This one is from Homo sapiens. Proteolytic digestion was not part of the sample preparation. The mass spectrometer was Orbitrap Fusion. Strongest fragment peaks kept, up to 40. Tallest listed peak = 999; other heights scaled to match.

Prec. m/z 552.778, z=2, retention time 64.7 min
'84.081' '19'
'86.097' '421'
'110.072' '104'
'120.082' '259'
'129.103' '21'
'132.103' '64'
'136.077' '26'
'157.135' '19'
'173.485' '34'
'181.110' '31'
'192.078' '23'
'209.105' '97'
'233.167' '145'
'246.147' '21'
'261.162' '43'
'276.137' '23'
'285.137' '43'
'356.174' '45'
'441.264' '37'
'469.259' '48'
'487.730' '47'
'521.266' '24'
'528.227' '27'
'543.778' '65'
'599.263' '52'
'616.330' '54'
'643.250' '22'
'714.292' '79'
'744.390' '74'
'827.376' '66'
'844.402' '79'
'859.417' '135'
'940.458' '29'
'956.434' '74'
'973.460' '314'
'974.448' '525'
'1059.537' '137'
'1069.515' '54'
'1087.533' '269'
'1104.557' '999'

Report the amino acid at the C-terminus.
Residue: leucine or isoleucine (L/I).

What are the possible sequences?
FIAHFQDNL
Assignment confidence: firm

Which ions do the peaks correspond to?
132.10 = y1; 246.15 = y2; 844.40 = y7; 261.16 = b2; 469.26 = b4; 616.33 = b5; 744.39 = b6; 859.42 = b7; 973.46 = b8; 827.38 = y7-NH3; 940.46 = y8-NH3; 956.43 = b8-NH3; 233.17 = a2; 441.26 = a4; 543.78 = prec-H2O++; 1104.56 = prec; 181.11 = internal AH-CO; 209.11 = internal AH; 276.14 = internal FQ; 285.14 = internal HF; 356.17 = internal AHF; 528.23 = internal HFQD; 86.10 = L/I immonium; 110.07 = H immonium; 120.08 = F immonium

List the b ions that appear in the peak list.
b2, b4, b5, b6, b7 and b8.

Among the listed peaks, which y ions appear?
y1, y2 and y7.

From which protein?
Mediator of RNA polymerase II transcription subunit 27 (MED27, Q6P2C8), residues 52 to 60.

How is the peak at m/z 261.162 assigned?
At m/z 261.162 the ion is b2, which denotes the first 2 residues (FI), charge 1+.